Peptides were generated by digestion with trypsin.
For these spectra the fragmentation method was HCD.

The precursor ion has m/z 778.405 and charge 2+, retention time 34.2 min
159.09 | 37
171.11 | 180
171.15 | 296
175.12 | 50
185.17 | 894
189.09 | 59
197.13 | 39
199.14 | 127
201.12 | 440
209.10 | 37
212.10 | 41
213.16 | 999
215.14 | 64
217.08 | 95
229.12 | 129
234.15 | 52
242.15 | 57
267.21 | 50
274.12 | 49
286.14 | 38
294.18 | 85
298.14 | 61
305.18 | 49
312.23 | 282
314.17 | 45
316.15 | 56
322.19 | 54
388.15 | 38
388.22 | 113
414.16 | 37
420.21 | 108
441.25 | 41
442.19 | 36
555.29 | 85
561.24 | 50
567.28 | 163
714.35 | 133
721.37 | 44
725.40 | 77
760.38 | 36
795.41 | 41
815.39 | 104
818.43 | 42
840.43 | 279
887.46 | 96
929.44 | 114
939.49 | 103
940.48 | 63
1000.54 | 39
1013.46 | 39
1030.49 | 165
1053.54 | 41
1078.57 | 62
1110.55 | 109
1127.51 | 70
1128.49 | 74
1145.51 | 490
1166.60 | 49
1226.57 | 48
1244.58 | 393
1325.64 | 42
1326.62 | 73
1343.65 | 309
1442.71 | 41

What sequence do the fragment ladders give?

Charge 2+ and m/z 778.405 put the neutral mass of the precursor at 1554.795 Da.

y ions read from the C-terminal end; the starting point is water plus a proton (19.018):
y2 234.15: +215.13 = a gap that could be K + S
y3 305.18: +71.03 = A
y4 420.21: +115.03 = D
y5 567.28: +147.07 = F
y6 714.35: +147.07 = F
y7 815.39: +101.04 = T
y8 929.44: +114.05 = N
y9 1030.49: +101.05 = T
y10 1145.51: +115.02 = D
y11 1244.58: +99.07 = V
y12 1343.65: +99.07 = V
y13 1442.71: +99.06 = V
Gap between the last y ion and the whole peptide (MH+): 113.09 = L/I

Series: b; read from: N-terminus; start: a proton (1.007):
b2 213.16: +212.15 = a gap that could be L/I + V
b3 312.23: +99.07 = V

These singly charged ions give only part of the sequence: LVVVDTNTFFDA[gap 215.13]. Leu and Ile weigh the same, so both are written L.

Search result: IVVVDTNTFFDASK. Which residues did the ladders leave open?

The gap of 215.13 is SK, calculated 215.127.
Its calculated mass is 1554.793 Da, and the precursor gives 1554.795.

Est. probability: 99%
Ion assignments: int(VV-CO) 171.15, a2 185.17, int(DT-CO) 189.09, int(VV) 199.14, b2 213.16, int(DT) 217.08, y2 234.15, int(VDT-H2O) 298.14, y3 305.18, b3 312.23, int(VVD) 314.17, int(VDT) 316.15, y4 420.21, y5 567.28, y6 714.35, y7 815.39, y8 929.44, y9-NH3 1013.46, y9 1030.49, y10-H2O 1127.51, y10-NH3 1128.49, y10 1145.51, y11-H2O 1226.57, y11 1244.58, y12-H2O 1325.64, y12-NH3 1326.62, y12 1343.65, y13 1442.71